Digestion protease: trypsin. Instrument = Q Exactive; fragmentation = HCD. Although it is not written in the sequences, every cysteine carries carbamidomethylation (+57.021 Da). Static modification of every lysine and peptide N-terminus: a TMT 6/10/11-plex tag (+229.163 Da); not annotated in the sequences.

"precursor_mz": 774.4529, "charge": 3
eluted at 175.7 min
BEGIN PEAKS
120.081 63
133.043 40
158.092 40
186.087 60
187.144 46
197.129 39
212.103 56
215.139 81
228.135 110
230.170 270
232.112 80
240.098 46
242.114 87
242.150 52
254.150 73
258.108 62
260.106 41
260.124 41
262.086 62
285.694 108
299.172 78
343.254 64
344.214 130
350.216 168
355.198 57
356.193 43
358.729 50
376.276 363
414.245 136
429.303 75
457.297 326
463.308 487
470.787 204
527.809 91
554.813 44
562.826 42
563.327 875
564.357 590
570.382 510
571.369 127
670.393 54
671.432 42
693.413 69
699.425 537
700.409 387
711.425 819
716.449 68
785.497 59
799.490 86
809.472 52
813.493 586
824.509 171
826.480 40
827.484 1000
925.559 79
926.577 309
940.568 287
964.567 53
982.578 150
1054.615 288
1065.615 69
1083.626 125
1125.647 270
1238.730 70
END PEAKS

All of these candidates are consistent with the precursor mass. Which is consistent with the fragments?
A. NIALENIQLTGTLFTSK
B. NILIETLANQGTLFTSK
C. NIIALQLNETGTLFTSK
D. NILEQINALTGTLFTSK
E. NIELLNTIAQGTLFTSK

(D)

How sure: 99%
Identified fragments: imm F = 120.081, int(NA-CO) = 158.092, int(NA) = 186.087, int(LT-CO) = 187.144, int(LT-H2O) = 197.129, int(LT) = 215.139, int(IN) = 228.135, cleaved tag = 230.170, int(EQ-H2O) = 240.098, int(TGT-H2O) = 242.114, int(QI) = 242.150, int(EQ) = 258.108, int(TGT) = 260.124, int(INA) = 299.172, b1 = 344.214, int(QIN) = 356.193, y1 = 376.276, a2 = 429.303, b2 = 457.297, y2 = 463.308, y3 = 564.357, b3 = 570.382, a4 = 671.432, y4-H2O = 693.413, b4 = 699.425, y4 = 711.425, a5 = 799.490, b5-H2O = 809.472, y5 = 824.509, b5 = 827.484, y6 = 925.559, b6 = 940.568, y7-H2O = 964.567, y7 = 982.578, b7 = 1054.615, y8-H2O = 1065.615, y8 = 1083.626, b8 = 1125.647, b9 = 1238.730